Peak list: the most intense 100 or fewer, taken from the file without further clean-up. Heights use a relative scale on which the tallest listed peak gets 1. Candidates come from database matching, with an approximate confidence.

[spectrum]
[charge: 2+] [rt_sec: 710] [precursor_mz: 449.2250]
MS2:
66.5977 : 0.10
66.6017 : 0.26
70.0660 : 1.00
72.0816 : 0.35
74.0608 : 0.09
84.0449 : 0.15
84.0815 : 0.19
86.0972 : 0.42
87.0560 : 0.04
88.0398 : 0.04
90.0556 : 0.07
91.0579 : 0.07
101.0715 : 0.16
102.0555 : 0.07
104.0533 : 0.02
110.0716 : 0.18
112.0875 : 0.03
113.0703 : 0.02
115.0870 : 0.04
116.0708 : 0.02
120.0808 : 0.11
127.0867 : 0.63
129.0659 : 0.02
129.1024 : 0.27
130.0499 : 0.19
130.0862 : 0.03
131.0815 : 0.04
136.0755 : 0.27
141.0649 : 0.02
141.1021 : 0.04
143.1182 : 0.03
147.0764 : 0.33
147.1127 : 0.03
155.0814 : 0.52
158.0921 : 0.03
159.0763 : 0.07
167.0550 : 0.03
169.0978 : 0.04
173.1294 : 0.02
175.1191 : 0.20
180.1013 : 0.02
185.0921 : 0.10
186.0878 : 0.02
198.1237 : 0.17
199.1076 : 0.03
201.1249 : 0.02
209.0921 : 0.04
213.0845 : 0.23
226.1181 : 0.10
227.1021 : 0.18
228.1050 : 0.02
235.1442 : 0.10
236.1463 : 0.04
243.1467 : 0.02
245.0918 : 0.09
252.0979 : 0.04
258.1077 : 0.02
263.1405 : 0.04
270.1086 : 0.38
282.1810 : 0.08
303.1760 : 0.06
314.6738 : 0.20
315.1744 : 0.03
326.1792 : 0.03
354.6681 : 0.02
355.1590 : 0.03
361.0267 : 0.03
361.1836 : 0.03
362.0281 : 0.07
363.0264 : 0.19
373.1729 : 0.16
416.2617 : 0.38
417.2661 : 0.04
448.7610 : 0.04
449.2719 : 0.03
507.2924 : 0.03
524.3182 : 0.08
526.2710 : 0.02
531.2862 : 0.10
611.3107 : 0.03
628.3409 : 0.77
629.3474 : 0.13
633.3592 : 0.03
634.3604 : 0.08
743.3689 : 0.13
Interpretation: GPDPDLGAR
Posterior probability: 0.99
Elemental formula: C37H60N12O14
Mass error: +0.3 ppm
Cleavages seen: 6 of 8
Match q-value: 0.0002
Source protein: TonB-dependent receptor (MXAN_6044, Q1CZJ4)
Organism: Myxococcus xanthus
Measured neutral mass: 896.435 Da
Order not fixed by the main ion series: G1-P2, G7-A8
Ions assigned:
70.0660 imm P
628.3409 y6
127.0867 a2
155.0814 b2
86.0972 imm L/I
270.1086 b3
416.2617 y4
175.1191 y1
314.6738 y6(2+)
101.0715 internal GA-28
629.3474 y6 13C
743.3689 y7
531.2862 y5
303.1760 y3
252.0979 b3-18
88.0398 imm D
417.2661 y4 13C
158.0921 y1-17
315.1744 y6(2+) 13C
112.0875 imm R-17
611.3107 y6-17
129.0659 internal GA

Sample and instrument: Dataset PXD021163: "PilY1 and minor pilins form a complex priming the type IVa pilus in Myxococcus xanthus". Sample from Myxococcus xanthus DK 1622. Peptides were generated by digestion with trypsin. Acquired on Q Exactive.